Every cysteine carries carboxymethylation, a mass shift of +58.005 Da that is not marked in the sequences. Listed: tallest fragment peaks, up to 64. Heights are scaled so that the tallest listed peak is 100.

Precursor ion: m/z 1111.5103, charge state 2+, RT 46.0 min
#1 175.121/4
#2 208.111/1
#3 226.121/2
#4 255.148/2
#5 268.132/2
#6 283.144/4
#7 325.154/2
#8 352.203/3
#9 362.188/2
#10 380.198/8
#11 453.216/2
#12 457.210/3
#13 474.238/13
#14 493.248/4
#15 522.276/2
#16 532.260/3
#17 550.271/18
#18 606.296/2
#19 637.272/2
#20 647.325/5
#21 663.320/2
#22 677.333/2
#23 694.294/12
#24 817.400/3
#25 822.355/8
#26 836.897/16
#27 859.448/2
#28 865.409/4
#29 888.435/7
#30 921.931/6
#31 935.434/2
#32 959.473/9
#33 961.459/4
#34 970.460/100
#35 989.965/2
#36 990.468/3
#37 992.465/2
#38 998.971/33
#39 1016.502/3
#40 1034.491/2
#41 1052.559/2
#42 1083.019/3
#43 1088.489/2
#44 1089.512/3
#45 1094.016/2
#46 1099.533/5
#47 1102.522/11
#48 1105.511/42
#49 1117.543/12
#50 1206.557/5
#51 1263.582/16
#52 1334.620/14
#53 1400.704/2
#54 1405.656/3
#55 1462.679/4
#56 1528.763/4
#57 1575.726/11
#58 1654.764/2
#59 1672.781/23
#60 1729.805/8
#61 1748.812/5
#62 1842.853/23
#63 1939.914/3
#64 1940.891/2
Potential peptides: no peptide assigned

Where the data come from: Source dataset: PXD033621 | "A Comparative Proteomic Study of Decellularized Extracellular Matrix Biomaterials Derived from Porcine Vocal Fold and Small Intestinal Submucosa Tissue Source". Sample species: Sus scrofa. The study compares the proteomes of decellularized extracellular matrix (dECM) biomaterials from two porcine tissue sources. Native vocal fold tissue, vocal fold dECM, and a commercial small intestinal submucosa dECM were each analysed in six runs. Experimental condition: material: small intestinal submucosa; treatment: decellularized (commercial). Proteolysis was carried out with trypsin. MS/MS acquired on Orbitrap Fusion.